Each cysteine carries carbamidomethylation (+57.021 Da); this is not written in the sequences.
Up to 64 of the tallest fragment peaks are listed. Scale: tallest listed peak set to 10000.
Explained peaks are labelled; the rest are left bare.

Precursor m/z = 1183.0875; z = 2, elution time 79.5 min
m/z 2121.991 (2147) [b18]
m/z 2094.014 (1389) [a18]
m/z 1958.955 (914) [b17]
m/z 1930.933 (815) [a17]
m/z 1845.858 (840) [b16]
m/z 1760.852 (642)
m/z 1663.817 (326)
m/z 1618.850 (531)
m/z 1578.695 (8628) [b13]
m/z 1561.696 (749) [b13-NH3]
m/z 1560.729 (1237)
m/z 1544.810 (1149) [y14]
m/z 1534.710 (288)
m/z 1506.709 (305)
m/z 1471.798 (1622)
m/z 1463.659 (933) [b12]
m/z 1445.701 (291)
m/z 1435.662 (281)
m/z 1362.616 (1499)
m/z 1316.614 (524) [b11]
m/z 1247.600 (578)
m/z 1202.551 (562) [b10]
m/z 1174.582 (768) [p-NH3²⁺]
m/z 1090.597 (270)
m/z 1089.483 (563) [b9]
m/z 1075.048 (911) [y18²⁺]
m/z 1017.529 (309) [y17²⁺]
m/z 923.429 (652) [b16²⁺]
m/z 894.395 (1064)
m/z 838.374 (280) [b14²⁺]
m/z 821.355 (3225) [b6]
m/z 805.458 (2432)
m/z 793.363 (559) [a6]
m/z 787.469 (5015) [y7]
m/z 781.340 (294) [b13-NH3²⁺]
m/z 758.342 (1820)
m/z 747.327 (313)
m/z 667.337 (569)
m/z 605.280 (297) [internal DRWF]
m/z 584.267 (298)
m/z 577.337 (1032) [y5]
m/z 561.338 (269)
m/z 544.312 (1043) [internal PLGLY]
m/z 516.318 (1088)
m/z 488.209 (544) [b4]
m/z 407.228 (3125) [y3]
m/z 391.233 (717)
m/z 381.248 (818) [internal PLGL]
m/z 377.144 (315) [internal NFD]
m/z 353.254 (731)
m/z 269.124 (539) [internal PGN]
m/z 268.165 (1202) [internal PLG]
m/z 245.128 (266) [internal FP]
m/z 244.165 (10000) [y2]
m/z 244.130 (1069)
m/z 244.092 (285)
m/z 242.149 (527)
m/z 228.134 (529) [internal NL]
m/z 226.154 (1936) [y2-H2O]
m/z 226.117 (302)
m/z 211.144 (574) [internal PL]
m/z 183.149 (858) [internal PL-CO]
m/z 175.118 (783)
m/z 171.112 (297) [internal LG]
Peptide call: TDDRWFPGNLNFDPLGLYPK - 0.99
PTMs: none; Molecular formula: C111H157N27O31; Matched intensity: 73%; Bond coverage: 14 of 19; Source protein: Protein fucoxanthin chlorophyll a/c protein (Lhcr10, B7GCV9); Order taken from the database: T1-D2, W5-F6, P7-N9, P19-K20

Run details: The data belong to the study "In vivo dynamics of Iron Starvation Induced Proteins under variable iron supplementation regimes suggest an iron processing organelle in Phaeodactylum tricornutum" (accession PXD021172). Sample: Phaeodactylum tricornutum. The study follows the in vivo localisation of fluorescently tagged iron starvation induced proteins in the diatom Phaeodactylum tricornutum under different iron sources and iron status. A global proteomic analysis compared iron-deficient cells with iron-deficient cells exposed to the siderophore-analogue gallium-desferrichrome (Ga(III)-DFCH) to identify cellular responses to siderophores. Conditions of this sample: material: cells. The sample was digested using trypsin. The instrument used was Q Exactive Plus.